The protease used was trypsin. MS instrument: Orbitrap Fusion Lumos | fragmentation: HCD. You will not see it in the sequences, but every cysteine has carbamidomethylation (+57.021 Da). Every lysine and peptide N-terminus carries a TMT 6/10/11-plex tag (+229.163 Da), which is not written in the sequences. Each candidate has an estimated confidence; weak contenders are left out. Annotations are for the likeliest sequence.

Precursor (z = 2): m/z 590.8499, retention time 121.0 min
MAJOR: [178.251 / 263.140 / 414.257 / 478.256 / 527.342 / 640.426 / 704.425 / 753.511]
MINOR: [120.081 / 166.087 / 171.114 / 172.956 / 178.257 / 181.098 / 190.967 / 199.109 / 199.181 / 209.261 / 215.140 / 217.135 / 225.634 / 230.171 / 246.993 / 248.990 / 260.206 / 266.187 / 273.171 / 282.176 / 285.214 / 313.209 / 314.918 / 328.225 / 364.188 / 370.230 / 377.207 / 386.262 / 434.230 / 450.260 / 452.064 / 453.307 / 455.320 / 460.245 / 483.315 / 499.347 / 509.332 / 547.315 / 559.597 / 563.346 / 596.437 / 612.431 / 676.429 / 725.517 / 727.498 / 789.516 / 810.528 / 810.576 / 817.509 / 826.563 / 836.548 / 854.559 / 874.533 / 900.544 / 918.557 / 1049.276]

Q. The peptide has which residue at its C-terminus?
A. Phenylalanine, symbol F.

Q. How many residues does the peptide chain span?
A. It contains 8 residues.

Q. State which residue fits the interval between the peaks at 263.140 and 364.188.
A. The spacing comes out at 101.048. That corresponds to threonine (T), residue mass 101.048.

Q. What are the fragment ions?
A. 166.087 is y1 +F, 263.140 is y2 +P, 364.188 is y3 +T, 377.207 is b1 +M(ox), 478.256 is b2 +T, 704.425 is b4 +IL, 817.509 is b5 +L, 918.557 is b6 +T, 414.257 is b2-CH4SO, 460.245 is b2-H2O, 527.342 is b3-CH4SO, 640.426 is b4-CH4SO, 753.511 is b5-CH4SO, 854.559 is b6-CH4SO, 900.544 is b6-H2O, 450.260 is a2, 563.346 is a3, 676.429 is a4, 789.516 is a5, 328.225 is int(TIL), 120.081 is immonium F, 230.171 is whole tag

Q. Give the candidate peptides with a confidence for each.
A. M(ox)TILLTPF
ID confidence: confident, 99%

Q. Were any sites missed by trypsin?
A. No missed cleavages.

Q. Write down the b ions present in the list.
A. b1, b2, b4, b5 and b6.

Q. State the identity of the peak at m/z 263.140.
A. The peak at m/z 263.140 belongs to y2, i.e. the last 2 residues (PF), charge 1+.